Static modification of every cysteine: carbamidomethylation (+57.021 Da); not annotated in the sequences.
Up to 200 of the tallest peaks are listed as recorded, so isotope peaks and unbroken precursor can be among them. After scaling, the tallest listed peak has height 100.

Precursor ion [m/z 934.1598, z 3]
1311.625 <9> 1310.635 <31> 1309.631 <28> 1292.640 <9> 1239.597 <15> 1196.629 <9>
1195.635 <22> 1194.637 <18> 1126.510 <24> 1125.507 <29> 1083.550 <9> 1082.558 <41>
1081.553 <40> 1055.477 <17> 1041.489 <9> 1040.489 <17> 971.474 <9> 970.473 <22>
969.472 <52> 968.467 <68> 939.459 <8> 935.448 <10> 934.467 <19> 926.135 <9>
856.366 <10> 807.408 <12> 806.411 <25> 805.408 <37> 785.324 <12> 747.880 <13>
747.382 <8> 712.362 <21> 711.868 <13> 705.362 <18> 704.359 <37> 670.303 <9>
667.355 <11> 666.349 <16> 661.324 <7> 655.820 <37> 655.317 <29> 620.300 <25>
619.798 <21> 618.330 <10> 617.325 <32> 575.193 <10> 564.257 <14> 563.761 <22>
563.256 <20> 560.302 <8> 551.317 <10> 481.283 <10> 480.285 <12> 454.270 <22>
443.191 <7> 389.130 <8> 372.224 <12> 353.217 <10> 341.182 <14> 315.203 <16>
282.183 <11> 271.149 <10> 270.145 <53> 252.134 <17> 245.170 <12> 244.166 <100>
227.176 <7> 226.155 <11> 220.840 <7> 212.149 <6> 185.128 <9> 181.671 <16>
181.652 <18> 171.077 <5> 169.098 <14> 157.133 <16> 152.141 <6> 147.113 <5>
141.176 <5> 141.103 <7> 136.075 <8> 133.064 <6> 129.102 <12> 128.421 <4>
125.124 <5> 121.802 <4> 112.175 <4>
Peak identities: 147.11 -> y1 | 244.17 -> y2 | 315.20 -> y3 | 372.22 -> y4 | 560.30 -> y6 | 617.33 -> y7 | 704.36 -> y8 | 805.41 -> y9 | 968.47 -> y10 | 1081.55 -> y11 | 1194.64 -> y12 | 185.13 -> b2 | 282.18 -> b3 | 353.22 -> b4 | 454.27 -> b5 | 551.32 -> b6 | 1309.63 -> b14 | 129.10 -> y1-H2O | 226.16 -> y2-H2O | 157.13 -> a2 | 141.10 -> internal PA-CO | 169.10 -> internal PA | 227.18 -> internal LL | 252.13 -> internal PAT-H2O | 270.15 -> internal PAT | 389.13 -> internal DSAD | 480.29 -> internal PATPI | 136.08 -> imm. Y | 245.17 -> y2 13C | 271.15 -> internal PAT 13C | 618.33 -> y7 13C | 705.36 -> y8 13C | 806.41 -> y9 13C | 807.41 -> y9 13C2 | 969.47 -> y10 13C | 970.47 -> y10 13C2 | 971.47 -> y10 13C3 | 1082.56 -> y11 13C | 1195.64 -> y12 13C | 1196.63 -> y12 13C2 | 1310.64 -> b14 13C
Top candidate: ALPATPIADSADDALALLIYTSGSTGAPK (99%)
PTMs: none
Matched intensity: 60%
Organism: Mycobacterium tuberculosis
Observed mass: 2799.458 Da

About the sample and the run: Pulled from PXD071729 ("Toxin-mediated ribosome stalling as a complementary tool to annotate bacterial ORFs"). The sample was obtained from Mycobacterium tuberculosis H37Rv. Protein cleavage by trypsin. The peptides were measured on Orbitrap Eclipse.